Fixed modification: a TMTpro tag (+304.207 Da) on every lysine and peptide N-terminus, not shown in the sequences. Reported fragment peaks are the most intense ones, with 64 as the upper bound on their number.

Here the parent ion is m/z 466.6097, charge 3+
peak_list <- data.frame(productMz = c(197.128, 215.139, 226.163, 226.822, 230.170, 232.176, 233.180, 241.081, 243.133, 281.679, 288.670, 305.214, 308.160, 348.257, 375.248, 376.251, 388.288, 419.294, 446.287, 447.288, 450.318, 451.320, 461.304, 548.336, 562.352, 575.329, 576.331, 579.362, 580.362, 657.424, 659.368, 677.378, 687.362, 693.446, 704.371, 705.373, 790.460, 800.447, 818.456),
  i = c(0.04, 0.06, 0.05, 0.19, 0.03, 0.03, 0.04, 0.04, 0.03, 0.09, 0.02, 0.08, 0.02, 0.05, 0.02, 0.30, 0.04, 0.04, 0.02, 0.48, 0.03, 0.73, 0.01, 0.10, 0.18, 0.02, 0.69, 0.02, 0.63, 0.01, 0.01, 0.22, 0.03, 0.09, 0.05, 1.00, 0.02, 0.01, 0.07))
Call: AAEELEK, probability 0.99
Modified residues: only the fixed ones | Formula: C49[13C]14H106N10[15N]4O20 | Precursor error: +1.0 ppm | Intensity explained: 89% | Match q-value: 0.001 | Measured neutral mass: 1396.807 Da
Peaks accounted for:
y1 +K: 451.320
y1²⁺: 226.163
y2 +E: 580.362
y3 +L: 693.446
b1 +A: 376.251
b2 +A: 447.288
b3 +E: 576.331
b4 +E: 705.373
b5 +L: 818.456
y2-H2O: 562.352
y2-H2O²⁺: 281.679
b4-H2O: 687.362
b5-H2O: 800.447
a1: 348.257
a2: 419.294
a3: 548.336
a4: 677.378
a5: 790.460
internal EL-CO: 215.139
internal EL: 243.133
whole tag: 305.214

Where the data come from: The protease here was trypsin. Which instrument? Orbitrap Fusion Lumos.